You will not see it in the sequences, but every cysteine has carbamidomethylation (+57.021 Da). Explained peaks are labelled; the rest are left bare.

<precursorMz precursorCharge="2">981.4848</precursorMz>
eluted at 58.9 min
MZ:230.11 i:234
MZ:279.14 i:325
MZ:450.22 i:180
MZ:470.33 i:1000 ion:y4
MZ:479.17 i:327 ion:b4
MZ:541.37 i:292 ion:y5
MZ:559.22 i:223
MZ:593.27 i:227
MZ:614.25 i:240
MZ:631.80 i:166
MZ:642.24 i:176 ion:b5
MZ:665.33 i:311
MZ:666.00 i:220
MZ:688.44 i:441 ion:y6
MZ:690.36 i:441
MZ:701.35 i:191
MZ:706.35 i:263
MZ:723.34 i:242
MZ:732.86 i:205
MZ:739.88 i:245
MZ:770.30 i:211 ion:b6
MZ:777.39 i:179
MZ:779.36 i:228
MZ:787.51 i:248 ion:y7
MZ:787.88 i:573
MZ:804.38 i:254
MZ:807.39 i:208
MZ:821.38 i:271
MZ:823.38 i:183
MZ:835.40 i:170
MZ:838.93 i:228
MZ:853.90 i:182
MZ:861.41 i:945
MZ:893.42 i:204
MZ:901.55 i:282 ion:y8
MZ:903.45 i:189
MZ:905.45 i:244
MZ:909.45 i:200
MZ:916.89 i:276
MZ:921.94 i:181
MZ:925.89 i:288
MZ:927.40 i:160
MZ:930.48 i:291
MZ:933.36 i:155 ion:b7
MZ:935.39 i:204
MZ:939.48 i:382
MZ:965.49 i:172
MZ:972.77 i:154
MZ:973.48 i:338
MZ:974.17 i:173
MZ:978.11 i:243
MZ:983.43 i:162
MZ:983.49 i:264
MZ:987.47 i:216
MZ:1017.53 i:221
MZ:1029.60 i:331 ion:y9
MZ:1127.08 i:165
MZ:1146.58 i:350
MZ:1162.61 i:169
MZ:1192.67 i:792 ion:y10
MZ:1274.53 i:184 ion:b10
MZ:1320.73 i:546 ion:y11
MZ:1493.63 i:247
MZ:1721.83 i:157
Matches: {"YEDAYQYQNVFAPLIK": "99%"}
Modified residues: none
Chemical formula: C93H132N20O27
Calculated mass: 1960.9571 Da
Precursor mass error: -1.0 ppm
Explained intensity: 28%
Cleavages seen: 9 of 15
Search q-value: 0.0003
Protein match: Regulator of nonsense transcripts 1 homolog (UPF1, Q9FJR0)
Position in protein: 315-330
Organism: Arabidopsis thaliana
Precursor neutral mass: 1960.955 Da

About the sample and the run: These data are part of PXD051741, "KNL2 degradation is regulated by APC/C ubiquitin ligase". organism=Arabidopsis thaliana. Experimental condition: extract: IgG bead affinity purification, in-gel tryptic digest. Digestion protease: trypsin. Spectra were acquired on maXis.